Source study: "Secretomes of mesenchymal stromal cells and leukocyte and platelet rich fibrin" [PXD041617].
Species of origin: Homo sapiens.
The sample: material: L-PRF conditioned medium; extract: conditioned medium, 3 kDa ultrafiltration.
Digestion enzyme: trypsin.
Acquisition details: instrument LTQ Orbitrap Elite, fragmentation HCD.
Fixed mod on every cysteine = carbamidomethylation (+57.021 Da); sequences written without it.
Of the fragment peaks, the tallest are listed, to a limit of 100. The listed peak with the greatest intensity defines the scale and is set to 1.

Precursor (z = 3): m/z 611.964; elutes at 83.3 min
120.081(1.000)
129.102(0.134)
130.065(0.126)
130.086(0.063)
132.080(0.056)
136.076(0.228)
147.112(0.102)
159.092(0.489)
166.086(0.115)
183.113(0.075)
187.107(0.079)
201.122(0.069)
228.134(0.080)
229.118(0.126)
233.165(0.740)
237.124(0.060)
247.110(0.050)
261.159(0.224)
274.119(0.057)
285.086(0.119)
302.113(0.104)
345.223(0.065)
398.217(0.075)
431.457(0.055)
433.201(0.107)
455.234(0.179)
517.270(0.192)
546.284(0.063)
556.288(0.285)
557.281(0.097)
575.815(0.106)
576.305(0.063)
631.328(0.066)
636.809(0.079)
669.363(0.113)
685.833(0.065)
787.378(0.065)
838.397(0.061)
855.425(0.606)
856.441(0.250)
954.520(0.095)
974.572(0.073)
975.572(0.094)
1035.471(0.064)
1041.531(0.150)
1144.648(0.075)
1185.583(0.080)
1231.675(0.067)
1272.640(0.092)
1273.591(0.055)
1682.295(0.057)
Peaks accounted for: 120.081 -> imm(F) | 129.102 -> y1-H2O | 130.086 -> y1-NH3 | 147.112 -> y1 | 159.092 -> imm(W) | 187.107 -> internal SV | 233.165 -> a2 | 261.159 -> b2 | 274.119 -> internal WD-CO | 302.113 -> internal WD | 398.217 -> y3 | 455.234 -> y4 | 556.288 -> y5 | 636.809 -> y13^2 | 669.363 -> y6 | 787.378 -> b15^2 | 838.397 -> y8-NH3 | 855.425 -> y8 | 1041.531 -> y10 | 1185.583 -> y12 | 1272.640 -> y13
Hits:
1. FLWDSGSSVGEITGHNK (prob. 99%)
Mods: none
Molecular formula: C81H120N22O27
Monoisotopic mass: 1832.8693 Da
Cleavages seen: 11 of 16
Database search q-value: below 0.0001
Source protein: WD repeat-containing protein 1 (WDR1, O75083)
Location: 131-147
Protein's organism: Homo sapiens
Peptide ends: one end was not made by the enzyme